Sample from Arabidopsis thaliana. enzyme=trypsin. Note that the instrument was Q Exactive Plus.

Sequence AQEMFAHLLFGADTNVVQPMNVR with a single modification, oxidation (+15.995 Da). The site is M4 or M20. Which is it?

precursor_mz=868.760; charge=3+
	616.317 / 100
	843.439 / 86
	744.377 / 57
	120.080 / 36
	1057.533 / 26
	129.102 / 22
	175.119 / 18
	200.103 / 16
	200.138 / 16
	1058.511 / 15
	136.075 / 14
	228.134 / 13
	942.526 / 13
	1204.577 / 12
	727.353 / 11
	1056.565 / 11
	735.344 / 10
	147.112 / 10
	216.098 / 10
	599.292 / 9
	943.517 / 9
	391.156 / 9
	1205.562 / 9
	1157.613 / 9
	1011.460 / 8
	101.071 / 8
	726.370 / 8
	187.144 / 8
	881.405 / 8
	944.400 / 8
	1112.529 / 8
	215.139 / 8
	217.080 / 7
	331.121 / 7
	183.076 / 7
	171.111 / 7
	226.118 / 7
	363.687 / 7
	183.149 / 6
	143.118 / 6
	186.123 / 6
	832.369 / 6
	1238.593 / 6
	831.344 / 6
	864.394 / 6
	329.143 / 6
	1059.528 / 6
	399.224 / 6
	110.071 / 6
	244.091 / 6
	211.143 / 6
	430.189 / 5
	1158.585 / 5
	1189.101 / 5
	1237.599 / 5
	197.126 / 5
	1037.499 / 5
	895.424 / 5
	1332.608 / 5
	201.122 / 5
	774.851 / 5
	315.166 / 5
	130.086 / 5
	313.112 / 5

Result: site M4, AQEM[+15.9949]FAHLLFGADTNVVQPMNVR. Take y5 at 616.317, y6 at 744.377 and y7 at 843.439: this evidence fits M4 and not M20.

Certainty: 99%
Identified fragments: 101.071 [imm. Q]; 110.071 [imm. H]; 120.080 [imm. F]; 175.119 [y1]; 183.076 [b2-NH3]; 200.103 [b2]; 200.138 [internal VQ-CO]; 216.098 [internal TN]; 217.080 [internal DT]; 226.118 [internal QP]; 228.134 [internal VQ]; 244.091 [internal GAD]; 315.166 [internal TNV]; 329.143 [b3]; 430.189 [internal DTNV]; 599.292 [y5-NH3]; 616.317 [y5]; 727.353 [y6-NH3]; 744.377 [y6]; 774.851 [b14 2+]; 831.344 [b7]; 843.439 [y7]; 881.405 [b16 2+]; 942.526 [y8]; 1056.565 [y9]; 1057.533 [b9]; 1157.613 [y10]; 1204.577 [b10]